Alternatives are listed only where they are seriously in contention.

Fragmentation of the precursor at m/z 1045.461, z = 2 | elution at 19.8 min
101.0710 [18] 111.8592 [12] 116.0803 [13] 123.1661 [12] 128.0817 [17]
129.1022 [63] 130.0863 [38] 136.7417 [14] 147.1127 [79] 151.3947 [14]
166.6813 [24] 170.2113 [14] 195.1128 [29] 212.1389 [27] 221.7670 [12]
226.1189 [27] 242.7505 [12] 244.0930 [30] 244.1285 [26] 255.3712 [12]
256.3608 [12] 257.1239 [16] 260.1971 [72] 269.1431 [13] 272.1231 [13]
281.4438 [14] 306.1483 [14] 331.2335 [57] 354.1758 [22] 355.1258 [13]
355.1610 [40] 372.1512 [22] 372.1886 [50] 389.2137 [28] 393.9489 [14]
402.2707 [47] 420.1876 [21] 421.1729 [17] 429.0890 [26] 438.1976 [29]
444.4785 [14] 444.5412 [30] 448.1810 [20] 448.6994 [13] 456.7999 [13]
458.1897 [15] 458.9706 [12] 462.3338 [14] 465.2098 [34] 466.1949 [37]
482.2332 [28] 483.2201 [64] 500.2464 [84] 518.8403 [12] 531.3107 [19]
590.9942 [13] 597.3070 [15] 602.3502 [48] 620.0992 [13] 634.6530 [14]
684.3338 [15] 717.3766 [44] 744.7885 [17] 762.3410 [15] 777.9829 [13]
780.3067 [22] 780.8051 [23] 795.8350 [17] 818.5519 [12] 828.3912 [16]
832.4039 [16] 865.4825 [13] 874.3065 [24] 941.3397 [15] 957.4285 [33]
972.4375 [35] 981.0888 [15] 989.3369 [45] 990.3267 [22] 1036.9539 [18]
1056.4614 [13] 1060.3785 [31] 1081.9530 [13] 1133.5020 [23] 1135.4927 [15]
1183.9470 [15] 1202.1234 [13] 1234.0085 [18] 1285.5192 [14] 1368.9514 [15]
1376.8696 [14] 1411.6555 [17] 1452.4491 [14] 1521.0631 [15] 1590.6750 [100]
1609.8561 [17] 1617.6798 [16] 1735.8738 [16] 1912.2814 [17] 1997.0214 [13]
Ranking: {"KDQQPSGSEGEDDDAEAALK": 0.99}
PTMs: none
Chemical formula: C83H132N24O39
Share of listed intensity explained: 51%
Cleavages seen: 14 of 19
Precursor neutral mass: 2088.907 Da
Residues the ladder does not order: K1-D2, P5-S6, G7-S8, G10-D12
Ion assignments:
m/z 101.07: imm Q
m/z 129.10: y_1-H2O+
m/z 130.09: y_1-NH3+
m/z 147.11: y_1+
m/z 226.12: b_2-H2O+
m/z 244.09: DQ internal
m/z 244.13: b_2+
m/z 257.12: QQ internal
m/z 260.20: y_2+
m/z 272.12: AEA internal
m/z 331.23: y_3+
m/z 354.18: b_3-H2O+
m/z 355.16: b_3-NH3+
m/z 372.15: DQQ internal
m/z 372.19: b_3+
m/z 402.27: y_4+
m/z 458.19: PSGSE internal
m/z 482.23: b_4-H2O+
m/z 483.22: b_4-NH3+
m/z 500.25: b_4+
m/z 531.31: y_5+
m/z 602.35: y_6+
m/z 684.33: b_6+
m/z 717.38: y_7+
m/z 744.79: b_14++
m/z 780.31: b_15++
m/z 780.81: b_15++ isotope
m/z 795.84: y_16++
m/z 828.39: b_8+
m/z 832.40: y_8+
m/z 957.43: b_9+
m/z 1036.95: precursor-NH3++
m/z 1133.50: y_11+
m/z 1590.68: y_16+

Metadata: The origin of the sample is Homo sapiens. Conditions of this sample: clinical group: histologically normal; time: adult; material: adrenal gland; extract: basic reversed-phase peptide fractionation; method: basic reversed-phase fractionation, LTQ Orbitrap Velos; fraction: 06. Fragmented by HCD.